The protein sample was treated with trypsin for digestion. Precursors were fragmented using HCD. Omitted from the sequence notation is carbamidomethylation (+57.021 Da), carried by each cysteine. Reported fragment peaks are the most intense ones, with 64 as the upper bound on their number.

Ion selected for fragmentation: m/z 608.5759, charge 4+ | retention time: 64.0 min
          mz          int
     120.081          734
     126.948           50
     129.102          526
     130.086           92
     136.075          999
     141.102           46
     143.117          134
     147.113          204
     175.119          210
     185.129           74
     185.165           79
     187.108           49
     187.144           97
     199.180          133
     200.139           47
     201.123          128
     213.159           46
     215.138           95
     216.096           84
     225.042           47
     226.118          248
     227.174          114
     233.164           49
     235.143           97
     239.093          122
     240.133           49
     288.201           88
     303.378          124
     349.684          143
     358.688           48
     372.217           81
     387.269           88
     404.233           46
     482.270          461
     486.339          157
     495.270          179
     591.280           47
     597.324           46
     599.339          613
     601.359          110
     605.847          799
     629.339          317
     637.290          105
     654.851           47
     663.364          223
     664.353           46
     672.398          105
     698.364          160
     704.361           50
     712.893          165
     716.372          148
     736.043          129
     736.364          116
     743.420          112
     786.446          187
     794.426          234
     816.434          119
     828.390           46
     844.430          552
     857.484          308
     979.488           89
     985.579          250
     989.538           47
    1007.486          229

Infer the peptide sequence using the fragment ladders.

With a charge of 4+, the precursor at m/z 608.5759 amounts to 2430.274 Da as a neutral molecule.

With water plus a proton (19.018) as the starting point, the y ladder from the C-terminus reads:
y1 175.119: +156.101 = R
y2 288.201: +113.082 = L/I
y3 387.269: +99.068 = V
y4 486.339: +99.070 = V
y5 601.359: +115.020 = D
y6 672.398: +71.039 = A
y7 786.446: +114.048 = N
y8 857.484: +71.038 = A
y9 985.579: +128.095 = K
Gap from the last y ion to MH+: 1445.70 = residues not identified by this step

b ladder, starting at 1.007 for a proton, read from the N-terminus:
b? 482.270: +481.263 = residues not identified by this step
b? 629.339: +147.069 = F
b? 716.372: +87.033 = S
b? 844.430: +128.058 = Q
b? 1007.486: +163.056 = Y

The complement of y 985.579 lies 439.22 from b 1007.486: residues not identified by this step

Combined: (481.263 Da)FSQY(439.22 Da)KANADVVLR. These steps give only the mass of each gap. Any L could be I.

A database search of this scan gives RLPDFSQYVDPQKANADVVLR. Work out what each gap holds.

481.263 = RLPD (calculated 481.265)
439.22 = VDPQ (calculated 439.207)
Whole peptide: calculated 2430.266 Da, measured 2430.274.

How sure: firm, 99%
Marked peaks: 120.081 [immonium F], 136.075 [immonium Y], 175.119 [y1], 185.165 [int. VL-CO], 200.139 [int. KA], 213.159 [int. VL], 216.096 [int. SQ], 226.118 [int. PQ], 288.201 [y2], 349.684 [b6-H2O²⁺], 358.688 [b6²⁺], 387.269 [y3], 404.233 [y11³⁺], 482.270 [b4], 486.339 [y4], 597.324 [y11-NH3²⁺], 601.359 [y5], 605.847 [y11²⁺], 629.339 [b5], 654.851 [y12-NH3²⁺], 663.364 [y12²⁺], 672.398 [y6], 698.364 [b6-H2O], 712.893 [y13²⁺], 716.372 [b6], 786.446 [y7], 794.426 [y14²⁺], 816.434 [a7], 844.430 [b7], 857.484 [y8], 985.579 [y9], 1007.486 [b8]